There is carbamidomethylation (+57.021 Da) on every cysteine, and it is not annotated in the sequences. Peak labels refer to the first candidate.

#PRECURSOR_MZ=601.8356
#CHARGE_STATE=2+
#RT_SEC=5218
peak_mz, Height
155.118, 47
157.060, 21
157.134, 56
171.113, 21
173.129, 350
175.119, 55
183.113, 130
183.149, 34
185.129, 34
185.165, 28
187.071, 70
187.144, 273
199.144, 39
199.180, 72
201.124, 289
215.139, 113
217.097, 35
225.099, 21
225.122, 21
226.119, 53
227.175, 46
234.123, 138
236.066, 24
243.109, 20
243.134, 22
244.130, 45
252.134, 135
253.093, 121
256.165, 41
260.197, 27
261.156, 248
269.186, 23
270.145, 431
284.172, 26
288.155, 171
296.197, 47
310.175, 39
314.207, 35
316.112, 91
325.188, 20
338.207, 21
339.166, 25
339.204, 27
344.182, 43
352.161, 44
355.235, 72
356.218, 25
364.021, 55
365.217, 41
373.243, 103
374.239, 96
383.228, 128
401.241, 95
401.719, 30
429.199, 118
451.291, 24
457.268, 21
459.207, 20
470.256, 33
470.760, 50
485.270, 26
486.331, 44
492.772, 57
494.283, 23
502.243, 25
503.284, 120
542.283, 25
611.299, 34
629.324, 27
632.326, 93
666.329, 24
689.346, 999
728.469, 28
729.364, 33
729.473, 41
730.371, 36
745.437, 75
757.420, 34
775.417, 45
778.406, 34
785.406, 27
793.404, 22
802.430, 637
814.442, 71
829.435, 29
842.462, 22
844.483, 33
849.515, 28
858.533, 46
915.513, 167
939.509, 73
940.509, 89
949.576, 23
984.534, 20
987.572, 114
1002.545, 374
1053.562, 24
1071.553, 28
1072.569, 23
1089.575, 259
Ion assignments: y2 +NK (261.156), y3 +I (374.239), y4 +E (503.284), y5 +E (632.326), y6 +G (689.346), y7 +L (802.430), y7++ (401.719), y8 +L (915.513), y9 +S (1002.545), y10 +S (1089.575), b2 +LS (201.124), b3 +S (288.155), b4 +L (401.241), b8 (829.435), y2-NH3 (244.130), y4-H2O (485.270), y7-NH3 (785.406), y9-H2O (984.534), y9-H2O++ (492.772), b2-H2O (183.113), b3-H2O (270.145), b4-H2O (383.228), a2 (173.129), a4 (373.243), int LG (171.113), int GE (187.071), int LL-CO (199.180), int EI-CO (215.139), int EI-H2O (225.122), int LL (227.175), int EI (243.134), int SLL-H2O (296.197), int SLL (314.207), int GEE (316.112), int LGEE (429.199)
Best candidate: LSSLLGEEINK (prob. 99%)
Precursor error: +1.0 ppm
Share of listed intensity explained: 66%
Protein's organism: Aquifex aeolicus
Precursor neutral mass: 1201.657 Da

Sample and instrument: The sample material stems from Aquifex aeolicus. Experimental condition: strain: VF5; material: cells; medium: SME mineral medium with thiosulfate under H2/CO2; time: late exponential phase; extract: total protein extract (5% SDS), S-Trap digestion. The digest was prepared with trypsin. For these measurements the instrument was Q Exactive and fragmentation was done by HCD.